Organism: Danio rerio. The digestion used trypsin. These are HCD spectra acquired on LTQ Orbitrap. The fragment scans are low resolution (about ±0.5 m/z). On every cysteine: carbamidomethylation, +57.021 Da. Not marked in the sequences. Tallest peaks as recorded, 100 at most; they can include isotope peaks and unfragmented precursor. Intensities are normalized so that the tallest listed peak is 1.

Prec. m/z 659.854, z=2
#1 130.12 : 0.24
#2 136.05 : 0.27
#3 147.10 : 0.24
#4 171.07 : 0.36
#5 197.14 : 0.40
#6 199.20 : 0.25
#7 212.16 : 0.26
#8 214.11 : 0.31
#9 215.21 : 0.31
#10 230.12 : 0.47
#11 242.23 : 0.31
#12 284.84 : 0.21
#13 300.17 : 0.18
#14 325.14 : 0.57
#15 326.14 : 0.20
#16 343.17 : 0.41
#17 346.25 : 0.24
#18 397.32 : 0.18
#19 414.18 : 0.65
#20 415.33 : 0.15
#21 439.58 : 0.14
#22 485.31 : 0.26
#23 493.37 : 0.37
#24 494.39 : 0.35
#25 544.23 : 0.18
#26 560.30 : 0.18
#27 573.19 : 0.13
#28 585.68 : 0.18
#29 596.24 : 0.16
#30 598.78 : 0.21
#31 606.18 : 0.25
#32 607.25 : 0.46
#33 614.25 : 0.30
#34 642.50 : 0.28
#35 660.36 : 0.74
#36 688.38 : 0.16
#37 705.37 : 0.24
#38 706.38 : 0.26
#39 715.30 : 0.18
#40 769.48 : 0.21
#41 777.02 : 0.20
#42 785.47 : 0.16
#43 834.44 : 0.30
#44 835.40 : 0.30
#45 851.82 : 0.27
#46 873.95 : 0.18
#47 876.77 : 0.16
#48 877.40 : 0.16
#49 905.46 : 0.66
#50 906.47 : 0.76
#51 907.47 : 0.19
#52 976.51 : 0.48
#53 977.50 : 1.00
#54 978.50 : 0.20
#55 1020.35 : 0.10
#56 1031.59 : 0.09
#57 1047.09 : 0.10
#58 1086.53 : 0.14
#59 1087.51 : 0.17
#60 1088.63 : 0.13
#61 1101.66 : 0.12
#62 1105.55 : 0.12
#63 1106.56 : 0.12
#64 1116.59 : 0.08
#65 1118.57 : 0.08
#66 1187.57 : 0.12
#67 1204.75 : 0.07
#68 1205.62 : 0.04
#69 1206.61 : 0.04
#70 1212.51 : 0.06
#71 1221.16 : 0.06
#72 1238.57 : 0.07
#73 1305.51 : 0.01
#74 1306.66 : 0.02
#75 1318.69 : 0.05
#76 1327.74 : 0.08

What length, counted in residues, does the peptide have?
Number of residues: 12.

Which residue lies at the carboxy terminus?
K (lysine).

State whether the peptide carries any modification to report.
Yes. To report: acetylation on the N-terminus.

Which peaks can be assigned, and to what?
y1	147.10
y3	346.25
y4	493.37
y6	705.37
y7	834.44
y8	905.46
y9	976.51
b3	343.17
b4	414.18
b5	485.31
b6	614.25
y1-NH3	130.12
y6-NH3	688.38
y10-H2O	1086.53
y10-NH3	1087.51
y11-H2O	1187.57
b2-H2O	197.14
b3-H2O	325.14
b6-H2O	596.24
b4 isotope	415.33
y10-NH3 isotope	1088.63

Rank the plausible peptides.
[Acetyl]-ATQAAEVIFAQK - 99%

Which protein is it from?
Ribosomal RNA processing protein 1 homolog A (rrp1, A0A8M9QJV2), residues 2 to 13.